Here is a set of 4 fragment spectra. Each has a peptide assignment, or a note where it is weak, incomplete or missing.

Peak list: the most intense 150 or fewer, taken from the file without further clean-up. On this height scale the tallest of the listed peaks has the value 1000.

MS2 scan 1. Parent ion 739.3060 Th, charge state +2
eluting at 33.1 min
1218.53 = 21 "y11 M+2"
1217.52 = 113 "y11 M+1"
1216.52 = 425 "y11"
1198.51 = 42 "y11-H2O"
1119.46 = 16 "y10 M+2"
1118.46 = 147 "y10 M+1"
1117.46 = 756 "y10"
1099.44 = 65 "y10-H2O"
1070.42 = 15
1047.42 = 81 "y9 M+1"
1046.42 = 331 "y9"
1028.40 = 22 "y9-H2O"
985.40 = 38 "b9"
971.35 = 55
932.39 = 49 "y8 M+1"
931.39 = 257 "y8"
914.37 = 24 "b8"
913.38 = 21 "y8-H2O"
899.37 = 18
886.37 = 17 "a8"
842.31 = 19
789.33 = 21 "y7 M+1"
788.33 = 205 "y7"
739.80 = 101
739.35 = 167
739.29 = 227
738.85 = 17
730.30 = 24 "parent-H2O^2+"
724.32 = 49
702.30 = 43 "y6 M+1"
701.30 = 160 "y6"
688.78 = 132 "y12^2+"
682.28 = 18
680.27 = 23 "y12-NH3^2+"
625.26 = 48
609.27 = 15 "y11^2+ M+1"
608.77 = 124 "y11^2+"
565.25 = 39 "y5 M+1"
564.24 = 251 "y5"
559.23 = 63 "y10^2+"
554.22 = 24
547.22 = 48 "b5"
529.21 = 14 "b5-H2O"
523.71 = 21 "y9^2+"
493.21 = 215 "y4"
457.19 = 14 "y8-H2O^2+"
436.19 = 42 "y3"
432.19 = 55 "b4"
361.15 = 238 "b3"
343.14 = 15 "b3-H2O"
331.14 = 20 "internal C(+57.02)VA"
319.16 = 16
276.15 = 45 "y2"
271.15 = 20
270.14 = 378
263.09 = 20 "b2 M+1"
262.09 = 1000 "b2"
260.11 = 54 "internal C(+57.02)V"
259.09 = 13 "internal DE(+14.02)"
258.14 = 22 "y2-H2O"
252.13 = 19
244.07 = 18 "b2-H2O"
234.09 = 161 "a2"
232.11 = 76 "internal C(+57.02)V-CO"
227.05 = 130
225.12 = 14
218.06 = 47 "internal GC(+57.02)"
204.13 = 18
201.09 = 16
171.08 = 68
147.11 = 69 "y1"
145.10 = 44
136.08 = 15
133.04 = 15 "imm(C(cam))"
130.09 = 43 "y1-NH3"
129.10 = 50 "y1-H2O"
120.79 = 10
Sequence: TC(+57.02)VADE(+14.02)SHAGC(+57.02)EK
Assignment confidence: fairly high
Could also be: -

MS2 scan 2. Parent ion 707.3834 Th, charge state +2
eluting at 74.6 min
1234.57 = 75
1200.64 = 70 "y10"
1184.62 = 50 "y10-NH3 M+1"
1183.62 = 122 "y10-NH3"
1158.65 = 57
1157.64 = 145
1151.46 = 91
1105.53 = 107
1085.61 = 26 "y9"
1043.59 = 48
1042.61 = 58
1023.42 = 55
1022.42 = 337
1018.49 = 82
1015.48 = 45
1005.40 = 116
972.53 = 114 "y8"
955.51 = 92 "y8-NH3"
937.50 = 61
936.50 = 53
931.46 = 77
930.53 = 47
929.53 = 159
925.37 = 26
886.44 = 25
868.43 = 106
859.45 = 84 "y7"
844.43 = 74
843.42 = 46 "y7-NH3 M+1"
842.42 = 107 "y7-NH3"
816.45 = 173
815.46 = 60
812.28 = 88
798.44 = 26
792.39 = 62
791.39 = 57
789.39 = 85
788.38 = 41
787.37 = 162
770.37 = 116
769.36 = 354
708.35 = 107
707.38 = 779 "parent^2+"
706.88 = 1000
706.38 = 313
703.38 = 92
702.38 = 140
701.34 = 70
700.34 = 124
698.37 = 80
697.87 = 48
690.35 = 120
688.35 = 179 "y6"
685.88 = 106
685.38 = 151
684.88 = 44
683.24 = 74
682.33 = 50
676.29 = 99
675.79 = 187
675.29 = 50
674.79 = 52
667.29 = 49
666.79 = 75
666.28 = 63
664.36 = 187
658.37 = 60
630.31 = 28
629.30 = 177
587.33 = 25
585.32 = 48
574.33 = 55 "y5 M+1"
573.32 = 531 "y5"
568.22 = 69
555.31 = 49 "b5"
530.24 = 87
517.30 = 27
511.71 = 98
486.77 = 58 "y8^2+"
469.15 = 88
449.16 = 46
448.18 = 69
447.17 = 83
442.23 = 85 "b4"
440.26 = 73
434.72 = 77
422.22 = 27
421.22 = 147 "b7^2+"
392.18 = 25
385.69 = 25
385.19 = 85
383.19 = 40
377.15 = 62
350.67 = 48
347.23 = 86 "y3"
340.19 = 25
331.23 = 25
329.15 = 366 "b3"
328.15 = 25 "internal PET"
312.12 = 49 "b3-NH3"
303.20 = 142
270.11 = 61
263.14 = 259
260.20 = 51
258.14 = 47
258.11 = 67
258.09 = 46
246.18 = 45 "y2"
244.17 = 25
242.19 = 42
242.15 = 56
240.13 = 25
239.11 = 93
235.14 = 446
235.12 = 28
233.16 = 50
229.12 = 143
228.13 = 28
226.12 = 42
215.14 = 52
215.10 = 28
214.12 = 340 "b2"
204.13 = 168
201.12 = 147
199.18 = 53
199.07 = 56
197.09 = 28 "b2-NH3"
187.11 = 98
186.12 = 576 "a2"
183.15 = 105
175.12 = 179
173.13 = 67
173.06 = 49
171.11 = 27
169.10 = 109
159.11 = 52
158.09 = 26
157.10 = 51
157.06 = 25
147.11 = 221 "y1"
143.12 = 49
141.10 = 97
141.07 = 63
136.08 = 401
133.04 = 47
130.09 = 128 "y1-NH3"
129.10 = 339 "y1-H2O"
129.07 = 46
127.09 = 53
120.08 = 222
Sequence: NVDILK(+43.01)DPETVK
Assignment confidence: fairly high
Could also be: -

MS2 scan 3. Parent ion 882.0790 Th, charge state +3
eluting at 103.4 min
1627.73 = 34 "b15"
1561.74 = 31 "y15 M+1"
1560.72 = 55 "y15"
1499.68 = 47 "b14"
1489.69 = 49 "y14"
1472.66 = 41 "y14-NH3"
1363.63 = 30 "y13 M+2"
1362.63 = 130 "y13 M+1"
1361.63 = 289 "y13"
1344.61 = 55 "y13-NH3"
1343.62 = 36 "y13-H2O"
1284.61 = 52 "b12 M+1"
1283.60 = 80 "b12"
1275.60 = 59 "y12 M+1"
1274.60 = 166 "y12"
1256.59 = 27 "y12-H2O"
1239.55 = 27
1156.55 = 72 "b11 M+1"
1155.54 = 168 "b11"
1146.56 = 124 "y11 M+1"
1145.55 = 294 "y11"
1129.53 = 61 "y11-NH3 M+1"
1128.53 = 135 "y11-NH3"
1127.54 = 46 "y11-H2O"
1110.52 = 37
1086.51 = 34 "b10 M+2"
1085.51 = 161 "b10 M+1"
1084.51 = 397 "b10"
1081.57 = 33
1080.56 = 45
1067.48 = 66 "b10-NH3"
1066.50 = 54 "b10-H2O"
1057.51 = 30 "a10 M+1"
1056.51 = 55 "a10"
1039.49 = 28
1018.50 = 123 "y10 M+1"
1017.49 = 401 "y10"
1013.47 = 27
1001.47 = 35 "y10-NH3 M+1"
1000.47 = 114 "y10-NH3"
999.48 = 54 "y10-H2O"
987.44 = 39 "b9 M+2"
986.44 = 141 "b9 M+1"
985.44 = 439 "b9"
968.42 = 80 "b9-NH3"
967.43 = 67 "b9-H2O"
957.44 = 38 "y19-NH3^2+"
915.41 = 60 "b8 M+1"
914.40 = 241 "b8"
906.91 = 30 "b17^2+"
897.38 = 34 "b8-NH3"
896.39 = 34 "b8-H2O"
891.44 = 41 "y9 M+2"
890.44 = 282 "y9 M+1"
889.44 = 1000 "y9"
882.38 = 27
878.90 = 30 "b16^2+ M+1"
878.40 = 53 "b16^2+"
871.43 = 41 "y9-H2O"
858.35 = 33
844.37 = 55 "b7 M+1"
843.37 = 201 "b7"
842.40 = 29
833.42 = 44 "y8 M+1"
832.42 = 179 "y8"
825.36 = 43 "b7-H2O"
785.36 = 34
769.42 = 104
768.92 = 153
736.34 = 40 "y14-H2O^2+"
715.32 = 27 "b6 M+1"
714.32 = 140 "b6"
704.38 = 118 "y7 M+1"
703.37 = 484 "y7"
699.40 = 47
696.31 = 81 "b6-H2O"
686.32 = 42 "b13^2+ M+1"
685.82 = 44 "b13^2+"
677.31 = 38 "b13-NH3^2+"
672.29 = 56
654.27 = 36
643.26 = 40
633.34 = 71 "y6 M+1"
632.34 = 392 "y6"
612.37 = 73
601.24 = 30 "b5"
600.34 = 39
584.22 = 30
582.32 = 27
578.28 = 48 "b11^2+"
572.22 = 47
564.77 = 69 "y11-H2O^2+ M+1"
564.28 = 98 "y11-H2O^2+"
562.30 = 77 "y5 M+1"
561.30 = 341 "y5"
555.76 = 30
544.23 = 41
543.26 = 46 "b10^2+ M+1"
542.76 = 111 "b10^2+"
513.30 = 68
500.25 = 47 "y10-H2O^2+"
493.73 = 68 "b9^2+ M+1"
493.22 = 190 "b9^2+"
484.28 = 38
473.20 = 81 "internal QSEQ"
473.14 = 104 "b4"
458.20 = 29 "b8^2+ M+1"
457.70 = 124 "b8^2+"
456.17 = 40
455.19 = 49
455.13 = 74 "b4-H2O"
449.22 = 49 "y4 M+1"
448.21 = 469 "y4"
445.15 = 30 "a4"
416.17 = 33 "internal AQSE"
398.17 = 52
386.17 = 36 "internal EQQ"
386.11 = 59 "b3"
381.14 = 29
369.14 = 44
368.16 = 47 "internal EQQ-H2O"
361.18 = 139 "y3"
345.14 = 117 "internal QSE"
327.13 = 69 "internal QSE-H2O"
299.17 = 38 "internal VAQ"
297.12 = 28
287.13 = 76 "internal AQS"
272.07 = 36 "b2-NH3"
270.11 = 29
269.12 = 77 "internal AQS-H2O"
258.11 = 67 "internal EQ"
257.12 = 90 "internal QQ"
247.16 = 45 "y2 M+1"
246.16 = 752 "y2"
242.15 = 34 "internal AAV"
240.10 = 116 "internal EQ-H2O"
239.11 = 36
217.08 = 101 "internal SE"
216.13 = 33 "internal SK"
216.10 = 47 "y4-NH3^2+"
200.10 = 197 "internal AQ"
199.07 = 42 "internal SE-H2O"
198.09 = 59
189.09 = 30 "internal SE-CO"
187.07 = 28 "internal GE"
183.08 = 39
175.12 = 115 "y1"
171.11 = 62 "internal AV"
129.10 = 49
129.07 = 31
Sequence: C(+57.02)QN(-17.03)SKLEAAVAQSEQQGEAALSDAR
Assignment confidence: low
Could also be: C(+57.02)Q(-17.03)NSKLEAAVAQSEQQGEAALSDAR (very low)
The peaks do not settle the modification site.

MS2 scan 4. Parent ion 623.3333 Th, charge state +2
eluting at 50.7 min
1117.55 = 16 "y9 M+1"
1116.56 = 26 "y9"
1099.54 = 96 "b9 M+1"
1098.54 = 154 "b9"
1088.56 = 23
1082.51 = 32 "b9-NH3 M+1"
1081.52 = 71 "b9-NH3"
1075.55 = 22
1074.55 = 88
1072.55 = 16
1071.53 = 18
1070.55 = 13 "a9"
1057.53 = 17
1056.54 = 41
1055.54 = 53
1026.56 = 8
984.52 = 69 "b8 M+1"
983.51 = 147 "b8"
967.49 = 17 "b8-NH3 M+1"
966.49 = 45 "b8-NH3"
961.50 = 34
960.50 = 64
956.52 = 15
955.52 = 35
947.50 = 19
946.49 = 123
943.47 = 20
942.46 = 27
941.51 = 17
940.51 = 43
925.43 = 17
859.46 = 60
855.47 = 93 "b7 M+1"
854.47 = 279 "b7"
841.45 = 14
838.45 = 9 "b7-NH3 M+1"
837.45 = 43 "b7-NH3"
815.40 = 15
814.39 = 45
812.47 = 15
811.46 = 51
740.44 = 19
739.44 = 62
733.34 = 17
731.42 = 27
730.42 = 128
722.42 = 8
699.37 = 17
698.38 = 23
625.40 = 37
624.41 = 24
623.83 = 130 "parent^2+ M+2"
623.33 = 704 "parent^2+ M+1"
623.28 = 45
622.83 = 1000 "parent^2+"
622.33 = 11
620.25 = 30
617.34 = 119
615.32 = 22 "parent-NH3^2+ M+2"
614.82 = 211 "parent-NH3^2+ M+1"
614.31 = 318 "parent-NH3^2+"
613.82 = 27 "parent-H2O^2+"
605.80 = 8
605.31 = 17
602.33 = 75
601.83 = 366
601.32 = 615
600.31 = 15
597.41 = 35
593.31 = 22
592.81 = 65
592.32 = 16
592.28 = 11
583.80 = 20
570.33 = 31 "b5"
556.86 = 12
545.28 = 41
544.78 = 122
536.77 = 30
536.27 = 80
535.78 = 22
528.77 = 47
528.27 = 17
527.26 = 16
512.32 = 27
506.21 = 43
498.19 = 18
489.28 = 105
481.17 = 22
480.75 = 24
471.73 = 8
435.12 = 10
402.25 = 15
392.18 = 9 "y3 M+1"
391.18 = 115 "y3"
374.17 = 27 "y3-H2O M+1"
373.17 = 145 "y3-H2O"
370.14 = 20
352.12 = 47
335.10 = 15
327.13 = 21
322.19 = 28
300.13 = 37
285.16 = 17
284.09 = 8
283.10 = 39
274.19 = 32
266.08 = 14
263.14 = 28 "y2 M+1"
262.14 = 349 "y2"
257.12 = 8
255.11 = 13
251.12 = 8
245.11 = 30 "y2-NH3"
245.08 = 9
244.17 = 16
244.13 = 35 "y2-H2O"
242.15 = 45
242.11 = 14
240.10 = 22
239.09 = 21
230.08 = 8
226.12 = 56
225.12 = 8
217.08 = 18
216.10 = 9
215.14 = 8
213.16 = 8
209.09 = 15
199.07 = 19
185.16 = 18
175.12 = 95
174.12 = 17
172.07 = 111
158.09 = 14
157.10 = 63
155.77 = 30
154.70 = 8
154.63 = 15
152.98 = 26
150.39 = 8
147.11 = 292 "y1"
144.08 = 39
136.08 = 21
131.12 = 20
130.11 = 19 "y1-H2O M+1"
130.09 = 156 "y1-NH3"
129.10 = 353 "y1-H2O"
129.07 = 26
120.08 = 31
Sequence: KTDKPRQEDK selected as M+1
Assignment confidence: fairly high
Could also be: -

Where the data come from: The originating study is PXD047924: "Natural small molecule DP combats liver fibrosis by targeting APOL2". The sample analysed here came from Homo sapiens. Sample conditions: strain: LX-2; material: hepatic stellate cells (live-cell labeling); comparison: 20 µM DP-PT probe versus 20 µM DP-PT probe plus 100 µM DP. Cleaved with trypsin. Mass spectrometer Q Exactive, fragmentation HCD.